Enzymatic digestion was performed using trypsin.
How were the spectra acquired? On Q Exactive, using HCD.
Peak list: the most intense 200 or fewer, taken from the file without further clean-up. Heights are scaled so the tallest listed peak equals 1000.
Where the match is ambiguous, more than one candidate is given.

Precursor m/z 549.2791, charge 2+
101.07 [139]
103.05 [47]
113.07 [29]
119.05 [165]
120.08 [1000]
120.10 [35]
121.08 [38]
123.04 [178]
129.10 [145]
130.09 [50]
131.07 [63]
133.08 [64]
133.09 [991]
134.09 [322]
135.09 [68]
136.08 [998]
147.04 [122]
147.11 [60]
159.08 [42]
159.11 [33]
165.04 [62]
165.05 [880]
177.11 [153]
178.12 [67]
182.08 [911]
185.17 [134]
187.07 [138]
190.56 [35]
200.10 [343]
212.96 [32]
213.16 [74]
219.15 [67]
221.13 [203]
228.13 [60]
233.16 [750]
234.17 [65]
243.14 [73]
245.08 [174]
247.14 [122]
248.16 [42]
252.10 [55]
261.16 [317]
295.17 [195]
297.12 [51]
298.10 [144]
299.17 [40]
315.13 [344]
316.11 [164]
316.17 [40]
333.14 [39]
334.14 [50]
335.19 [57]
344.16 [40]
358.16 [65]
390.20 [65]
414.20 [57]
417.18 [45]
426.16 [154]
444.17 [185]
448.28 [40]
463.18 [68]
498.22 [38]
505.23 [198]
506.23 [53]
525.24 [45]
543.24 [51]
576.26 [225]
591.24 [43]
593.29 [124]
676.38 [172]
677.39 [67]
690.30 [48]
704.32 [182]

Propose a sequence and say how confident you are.
FIEDAQVLY (99%)

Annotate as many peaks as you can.
101.07 imm Q, 120.08 imm F, 121.08 imm F isotope, 136.08 imm Y, 159.08 int(DA-28), 182.08 y1, 185.17 int(VL-28), 187.07 int(DA), 200.10 int(AQ), 213.16 int(VL), 228.13 int(QV), 233.16 a2, 234.17 a2 isotope, 243.14 int(IE), 245.08 int(ED), 261.16 b2, 295.17 y2, 298.10 int(EDA-18), 299.17 int(AQV), 315.13 int(DAQ), 316.11 int(EDA), 358.16 int(IED), 390.20 b3, 414.20 int(DAQV), 444.17 int(EDAQ), 505.23 b4, 506.23 b4 isotope, 576.26 b5, 704.32 b6

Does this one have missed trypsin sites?
None were missed.

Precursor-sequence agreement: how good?
That is an error of -0.4 ppm, since the calculated m/z is 549.2793.